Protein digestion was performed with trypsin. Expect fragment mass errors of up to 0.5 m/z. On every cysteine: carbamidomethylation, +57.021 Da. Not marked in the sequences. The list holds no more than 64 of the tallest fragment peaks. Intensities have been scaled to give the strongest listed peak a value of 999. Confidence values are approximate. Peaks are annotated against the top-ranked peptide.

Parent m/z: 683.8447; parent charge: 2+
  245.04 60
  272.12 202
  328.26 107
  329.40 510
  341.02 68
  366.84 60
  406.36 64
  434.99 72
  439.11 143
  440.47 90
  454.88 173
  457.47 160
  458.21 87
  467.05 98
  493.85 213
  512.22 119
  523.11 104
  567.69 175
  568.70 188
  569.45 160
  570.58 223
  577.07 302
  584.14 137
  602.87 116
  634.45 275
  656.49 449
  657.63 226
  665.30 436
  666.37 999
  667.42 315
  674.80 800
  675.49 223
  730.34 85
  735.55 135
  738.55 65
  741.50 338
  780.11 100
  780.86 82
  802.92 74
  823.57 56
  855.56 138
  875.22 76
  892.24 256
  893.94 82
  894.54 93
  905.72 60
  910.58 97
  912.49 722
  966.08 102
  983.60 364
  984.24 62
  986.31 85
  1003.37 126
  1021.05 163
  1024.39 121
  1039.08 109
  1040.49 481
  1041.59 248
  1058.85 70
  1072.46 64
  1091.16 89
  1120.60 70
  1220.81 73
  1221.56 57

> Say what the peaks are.
y2 at 272.12, y3 at 329.40, y4 at 457.47, b6 at 512.22, y5 at 570.58, y13 2+ at 634.45, b8-H2O at 665.30, y6-H2O or b8-NH3 at 666.37, precursor-H2O 2+ at 674.80, y7 at 741.50, y8 at 855.56, b10 at 910.58, y9 at 912.49, y10 at 983.60, y11 at 1040.49, y11 iso1 at 1041.59

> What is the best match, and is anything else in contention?
(+42.01)-GNLGAGNGNLQGPR
ID confidence: very likely, 85%

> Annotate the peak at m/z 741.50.
The signal at m/z 741.50 corresponds to y7, namely the last 7 residues (GNLQGPR), charge 1+.

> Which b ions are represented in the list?
b6 and b10.

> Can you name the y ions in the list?
y2, y3, y4, y5, y7, y8, y9, y10, y11 and y13.